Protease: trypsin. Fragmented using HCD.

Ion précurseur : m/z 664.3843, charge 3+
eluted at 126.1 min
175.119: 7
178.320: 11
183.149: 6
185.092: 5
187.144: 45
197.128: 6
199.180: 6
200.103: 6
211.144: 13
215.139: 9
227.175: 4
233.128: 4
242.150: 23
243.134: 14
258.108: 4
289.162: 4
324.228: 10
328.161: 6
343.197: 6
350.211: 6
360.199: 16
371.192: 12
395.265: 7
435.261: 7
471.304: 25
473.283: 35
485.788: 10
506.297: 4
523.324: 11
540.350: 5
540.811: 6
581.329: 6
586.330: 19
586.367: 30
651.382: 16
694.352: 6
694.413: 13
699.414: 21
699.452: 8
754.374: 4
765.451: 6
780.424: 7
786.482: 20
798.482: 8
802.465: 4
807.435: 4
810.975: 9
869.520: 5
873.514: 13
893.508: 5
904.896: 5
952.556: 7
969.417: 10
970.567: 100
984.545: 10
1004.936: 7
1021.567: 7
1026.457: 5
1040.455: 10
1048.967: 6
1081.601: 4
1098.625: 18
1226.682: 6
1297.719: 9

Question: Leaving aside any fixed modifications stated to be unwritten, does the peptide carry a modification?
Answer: No, nothing to report.

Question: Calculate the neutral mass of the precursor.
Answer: 1990.131 Da = 3 × (m/z − 1.00728).

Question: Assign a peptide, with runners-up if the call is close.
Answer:
1) GALEPLLAQQPSSLIIANR | 99%

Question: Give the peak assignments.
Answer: 175.119 is y1, 183.149 is internal PL-28, 185.092 is internal PS, 199.180 is internal LL-28, 200.103 is internal AQ, 211.144 is internal PL, 215.139 is internal LE-28, 227.175 is internal LL, 242.150 is b3, 243.134 is internal LE, 289.162 is y2, 324.228 is internal PLL, 328.161 is internal AQQ, 343.197 is a4, 360.199 is y3, 371.192 is b4, 395.265 is internal PLLA, 473.283 is y4, 485.788 is y9^2+, 523.324 is internal PLLAQ, 540.811 is y10-18^2+, 581.329 is b6, 586.367 is y5, 651.382 is internal PLLAQQ, 694.413 is b7, 699.452 is y6, 765.451 is b8, 786.482 is y7, 802.465 is y15-17^2+, 810.975 is y15^2+, 873.514 is y8, 893.508 is b9, 952.556 is y9-18, 970.567 is y9, 1021.567 is b10, 1081.601 is y10-17, 1098.625 is y10, 1226.682 is y11, 1297.719 is y12

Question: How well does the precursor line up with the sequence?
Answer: Calc. m/z 664.3810, error +5.0 ppm.

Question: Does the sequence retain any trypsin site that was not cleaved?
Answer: No site was missed.

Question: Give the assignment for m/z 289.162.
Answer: That peak, m/z 289.162, is y2: the last 2 residues (NR), charge 1+.